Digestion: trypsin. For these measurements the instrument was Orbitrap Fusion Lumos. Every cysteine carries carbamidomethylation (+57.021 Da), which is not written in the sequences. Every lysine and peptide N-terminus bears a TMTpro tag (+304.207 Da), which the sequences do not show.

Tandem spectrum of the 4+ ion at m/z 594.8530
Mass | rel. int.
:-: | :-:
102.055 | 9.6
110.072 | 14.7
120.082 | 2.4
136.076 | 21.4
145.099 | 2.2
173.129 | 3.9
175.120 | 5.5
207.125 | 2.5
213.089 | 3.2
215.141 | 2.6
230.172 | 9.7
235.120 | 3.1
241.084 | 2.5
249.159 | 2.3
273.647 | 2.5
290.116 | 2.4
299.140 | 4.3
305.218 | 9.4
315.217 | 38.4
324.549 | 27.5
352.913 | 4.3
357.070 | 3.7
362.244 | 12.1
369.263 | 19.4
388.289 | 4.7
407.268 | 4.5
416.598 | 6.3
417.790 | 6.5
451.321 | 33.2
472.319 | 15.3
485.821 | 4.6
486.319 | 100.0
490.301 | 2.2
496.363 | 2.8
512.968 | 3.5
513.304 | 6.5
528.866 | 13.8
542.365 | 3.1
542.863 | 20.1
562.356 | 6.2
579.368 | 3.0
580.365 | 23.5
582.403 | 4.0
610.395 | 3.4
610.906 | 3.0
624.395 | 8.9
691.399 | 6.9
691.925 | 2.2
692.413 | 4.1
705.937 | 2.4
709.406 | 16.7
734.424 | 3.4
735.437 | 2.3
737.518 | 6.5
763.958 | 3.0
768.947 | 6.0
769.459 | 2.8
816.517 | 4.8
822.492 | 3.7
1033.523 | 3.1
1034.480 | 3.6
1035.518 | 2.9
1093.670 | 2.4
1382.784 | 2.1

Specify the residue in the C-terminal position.
It is lysine (K).

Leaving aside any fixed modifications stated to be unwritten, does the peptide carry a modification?
No, none.

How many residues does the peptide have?
Length: 12 residues.

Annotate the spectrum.
451.32 [y(1)], 580.37 [y(2)], 709.41 [y(3)], 822.49 [y(4)], 737.52 [b(1)], 369.26 [b(1)++], 417.79 [b(2)++], 486.32 [b(3)++], 324.55 [b(3)+++], 542.86 [b(4)++], 362.24 [b(4)+++], 624.40 [b(5)++], 416.60 [b(5)+++], 562.36 [y(2)-H2O], 691.40 [y(3)-H2O], 768.95 [b(8)-H2O++], 207.13 [PH-CO internal], 235.12 [PH internal], 102.06 [imm. E], 110.07 [imm. H], 136.08 [imm. Y], 305.22 [cleaved tag]

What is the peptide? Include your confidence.
KPHIYYGSLEEK
Assignment confidence: high
Could also be: none close

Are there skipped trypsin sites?
None present.

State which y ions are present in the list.
y1, y2, y3 and y4.

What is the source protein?
U4/U6 small nuclear ribonucleoprotein Prp4 (Prpf4, Q9DAW6), residues 26 to 37.